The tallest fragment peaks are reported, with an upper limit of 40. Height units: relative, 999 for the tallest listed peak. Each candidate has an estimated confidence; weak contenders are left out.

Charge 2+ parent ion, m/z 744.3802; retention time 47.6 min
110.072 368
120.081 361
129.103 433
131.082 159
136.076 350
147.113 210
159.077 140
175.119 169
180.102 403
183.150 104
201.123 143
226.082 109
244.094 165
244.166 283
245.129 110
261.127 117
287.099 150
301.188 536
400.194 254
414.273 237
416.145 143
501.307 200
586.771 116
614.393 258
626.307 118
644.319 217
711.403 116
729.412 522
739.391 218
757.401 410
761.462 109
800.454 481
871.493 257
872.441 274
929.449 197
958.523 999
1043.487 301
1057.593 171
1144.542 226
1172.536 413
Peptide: LM(ox)EYSSPAVSLFK 0.90
Chemical formula: C68H106N14O21S; Mass error: +5.4 ppm; Backbone bonds with an ion: 3 of 12; Precursor neutral mass: 1486.746 Da; Order taken from the database: L1-M2, E3-S6, P7-F12
Peak annotations: imm(F) = 120.081; y1-H2O = 129.103; imm(Y) = 136.076; y1 = 147.113; b2 = 261.127; y7 = 761.462

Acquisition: Organism of origin: Triticum aestivum. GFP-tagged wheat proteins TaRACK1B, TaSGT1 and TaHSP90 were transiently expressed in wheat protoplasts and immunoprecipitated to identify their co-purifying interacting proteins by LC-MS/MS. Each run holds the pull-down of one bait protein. Conditions of this sample: material: protoplasts; genotype: transient expression of TaSGT1-GFP; treatment: bait TaSGT1-GFP; time: 16 h after transfection; extract: immunoprecipitation eluate. Proteolysis was carried out with trypsin. Fragmentation by HCD.